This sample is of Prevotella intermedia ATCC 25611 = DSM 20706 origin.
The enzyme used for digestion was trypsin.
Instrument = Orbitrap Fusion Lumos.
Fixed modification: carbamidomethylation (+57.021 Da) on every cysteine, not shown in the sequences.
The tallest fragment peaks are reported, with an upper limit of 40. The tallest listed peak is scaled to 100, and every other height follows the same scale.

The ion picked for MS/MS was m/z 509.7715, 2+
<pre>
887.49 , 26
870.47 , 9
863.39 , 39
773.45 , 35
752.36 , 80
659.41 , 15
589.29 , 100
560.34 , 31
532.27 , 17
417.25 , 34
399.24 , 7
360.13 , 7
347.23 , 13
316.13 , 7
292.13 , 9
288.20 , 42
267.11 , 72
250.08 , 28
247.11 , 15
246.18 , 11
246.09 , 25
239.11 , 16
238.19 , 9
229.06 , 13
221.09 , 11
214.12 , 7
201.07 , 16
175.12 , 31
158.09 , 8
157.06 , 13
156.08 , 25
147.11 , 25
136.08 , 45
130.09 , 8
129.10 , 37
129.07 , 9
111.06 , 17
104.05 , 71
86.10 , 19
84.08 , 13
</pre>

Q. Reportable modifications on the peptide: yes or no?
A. No modifications to list.

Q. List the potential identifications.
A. MNNVNVTVK (99%)

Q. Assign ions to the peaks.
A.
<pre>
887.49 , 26 [y8]
870.47 , 9 [y8-NH3]
863.39 , 39 [unassigned]
773.45 , 35 [y7]
752.36 , 80 [unassigned]
659.41 , 15 [y6]
589.29 , 100 [unassigned]
560.34 , 31 [y5]
532.27 , 17 [unassigned]
417.25 , 34 [unassigned]
399.24 , 7 [unassigned]
360.13 , 7 [b3]
347.23 , 13 [y3]
316.13 , 7 [unassigned]
292.13 , 9 [unassigned]
288.20 , 42 [unassigned]
267.11 , 72 [unassigned]
250.08 , 28 [unassigned]
247.11 , 15 [unassigned]
246.18 , 11 [y2]
246.09 , 25 [b2]
239.11 , 16 [unassigned]
238.19 , 9 [unassigned]
229.06 , 13 [b2-NH3]
221.09 , 11 [unassigned]
214.12 , 7 [unassigned]
201.07 , 16 [unassigned]
175.12 , 31 [unassigned]
158.09 , 8 [unassigned]
157.06 , 13 [unassigned]
156.08 , 25 [unassigned]
147.11 , 25 [y1]
136.08 , 45 [unassigned]
130.09 , 8 [y1-NH3]
129.10 , 37 [y1-H2O]
129.07 , 9 [unassigned]
111.06 , 17 [unassigned]
104.05 , 71 [imm. M]
86.10 , 19 [unassigned]
84.08 , 13 [imm. K-NH3]
</pre>

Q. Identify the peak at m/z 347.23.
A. For m/z 347.23, the assignment is y3: the last 3 residues (TVK), charge 1+.

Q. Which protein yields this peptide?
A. Trypsin (CTM58_04345, A0A2M8TTV5), residues 538 to 546 (shared; other genes: 13).